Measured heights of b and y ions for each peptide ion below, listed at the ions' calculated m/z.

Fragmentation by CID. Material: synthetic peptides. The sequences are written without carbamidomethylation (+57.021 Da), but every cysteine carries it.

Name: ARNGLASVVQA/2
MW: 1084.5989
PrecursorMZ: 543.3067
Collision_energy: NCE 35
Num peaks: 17
218.114 18 y2
228.146 13 b2
317.182 14 y3
385.219 14 b8²⁺
399.210 3 b4
416.250 4 y4
434.754 37 b9²⁺
498.783 100 b10²⁺
503.282 8 y5
507.788 3 y10²⁺
512.294 12 b5
574.320 4 y6
583.331 14 b6
670.363 8 b7
769.432 46 b8
858.468 1 y9
868.500 63 b9

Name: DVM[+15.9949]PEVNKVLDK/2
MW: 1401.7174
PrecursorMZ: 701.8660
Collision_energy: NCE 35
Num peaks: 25
215.103 1 b2
262.140 4 y2
362.138 20 b3
375.224 7 y3
459.191 1 b4
472.774 3 y8²⁺
474.292 8 y4
514.758 1 b9²⁺
521.301 13 y9²⁺
571.300 2 b10²⁺
588.233 3 b5
594.818 81 y10²⁺
602.387 2 y5
628.813 2 b11²⁺
644.352 20 y11²⁺
687.302 7 b6
716.430 10 y6
815.499 4 y7
929.440 2 b8
944.541 4 y8
1028.508 2 b9
1041.594 100 y9
1141.592 3 b10
1188.629 3 y10
1256.619 3 b11

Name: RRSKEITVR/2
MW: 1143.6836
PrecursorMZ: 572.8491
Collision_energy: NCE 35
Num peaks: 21
175.119 48 y1
274.187 9 y2
313.210 1 b2
329.193 7 b5²⁺
373.232 1 y6²⁺
375.235 11 y3
385.735 10 b6²⁺
400.242 10 b3
416.748 24 y7²⁺
436.259 11 b7²⁺
485.793 8 b8²⁺
488.319 3 y4
494.799 1 y8²⁺
528.336 4 b4
617.362 8 y5
657.379 2 b5
745.457 1 y6
770.463 85 b6
871.511 79 b7
970.579 71 b8
988.590 100 y8

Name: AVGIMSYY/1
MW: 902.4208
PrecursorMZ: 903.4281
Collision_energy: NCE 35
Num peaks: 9
341.218 5 b4
345.145 11 y2
432.177 5 y3
472.259 23 b5
559.291 20 b6
563.217 29 y4
676.301 16 y5
722.354 100 b7
733.323 13 y6